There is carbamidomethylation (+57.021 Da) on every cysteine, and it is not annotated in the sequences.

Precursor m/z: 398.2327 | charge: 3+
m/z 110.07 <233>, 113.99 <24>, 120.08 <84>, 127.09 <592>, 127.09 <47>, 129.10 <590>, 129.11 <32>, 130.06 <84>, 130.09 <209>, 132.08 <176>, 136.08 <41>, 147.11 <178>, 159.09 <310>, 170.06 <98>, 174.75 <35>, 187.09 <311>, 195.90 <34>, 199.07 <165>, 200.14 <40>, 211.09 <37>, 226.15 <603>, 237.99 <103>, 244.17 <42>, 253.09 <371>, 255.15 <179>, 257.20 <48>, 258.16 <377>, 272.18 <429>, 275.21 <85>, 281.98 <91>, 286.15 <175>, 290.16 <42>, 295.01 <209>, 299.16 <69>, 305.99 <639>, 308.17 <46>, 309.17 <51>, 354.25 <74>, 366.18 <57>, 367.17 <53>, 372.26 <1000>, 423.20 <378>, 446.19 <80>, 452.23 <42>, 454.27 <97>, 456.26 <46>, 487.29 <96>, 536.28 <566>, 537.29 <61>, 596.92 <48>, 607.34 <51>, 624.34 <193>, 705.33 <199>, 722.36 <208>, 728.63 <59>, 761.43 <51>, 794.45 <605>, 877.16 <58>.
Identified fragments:
- y1, 147.11
- y2, 275.21
- y3, 372.26
- y4, 487.29
- y5, 624.34
- y7, 794.45
- y8^2, 454.27
- b2, 286.15
- b4, 456.26
- y1-H2O, 129.10
- y1-NH3, 130.09
- y2-H2O, 257.20
- y3-H2O, 354.25
- a2, 258.16
- int. GLH, 308.17
- int. LHD, 366.18
- int. GLHD, 423.20
- imm H, 110.07
- imm W, 159.09
Peptide matches: {"VWIGLHDPKK": "almost certain"}
Modifications: none
Calculated mass: 1191.6764 Da
Bonds covered: 8 of 9
Observed mass: 1191.676 Da
Order not fixed by the main ion series: V1-W2

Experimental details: The sample material stems from Homo sapiens. Fragmentation by HCD.